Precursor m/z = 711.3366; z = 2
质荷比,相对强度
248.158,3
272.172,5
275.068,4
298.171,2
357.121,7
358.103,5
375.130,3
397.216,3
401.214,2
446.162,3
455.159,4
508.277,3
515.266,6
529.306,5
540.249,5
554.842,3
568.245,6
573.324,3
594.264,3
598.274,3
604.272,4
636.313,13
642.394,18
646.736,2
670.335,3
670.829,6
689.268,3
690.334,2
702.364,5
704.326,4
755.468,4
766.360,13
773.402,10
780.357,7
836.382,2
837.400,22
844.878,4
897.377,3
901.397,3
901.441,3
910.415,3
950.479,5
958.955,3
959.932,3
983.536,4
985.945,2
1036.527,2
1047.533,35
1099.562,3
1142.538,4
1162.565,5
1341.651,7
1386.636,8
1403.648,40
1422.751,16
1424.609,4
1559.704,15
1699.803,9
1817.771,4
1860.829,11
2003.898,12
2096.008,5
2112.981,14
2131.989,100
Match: QMDPLAEELM(ox)TK
Assignment confidence: almost certain
Formula: C59H100N14O22S2
Calculated mass: 1420.6578 Da
Mass error: +0.6 ppm
Share of listed intensity explained: 27%
Precursor neutral mass: 1420.659 Da
Order not shown by the fragments: Q1-M2, L9-M10, T11-K12
Assigned peaks: 248.158: y2; 508.277: y4; 766.360: y6; 837.400: y7; 950.479: y8; 1047.533: y9; 1162.565: y10; 375.130: b3; 573.324: y5-CH4SO; 702.364: y6-CH4SO; 773.402: y7-CH4SO; 983.536: y9-CH4SO; 515.266: y9-H2O^2+; 357.121: b3-H2O; 358.103: b3-NH3; 455.159: b4-NH3; 568.245: b5-NH3

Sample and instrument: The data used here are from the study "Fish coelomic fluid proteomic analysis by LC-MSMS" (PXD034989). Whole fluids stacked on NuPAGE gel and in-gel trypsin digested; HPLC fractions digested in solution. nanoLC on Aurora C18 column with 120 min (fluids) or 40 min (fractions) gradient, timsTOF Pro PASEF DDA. Cleavage enzyme: trypsin. The mass spectrometer was timsTOF Pro.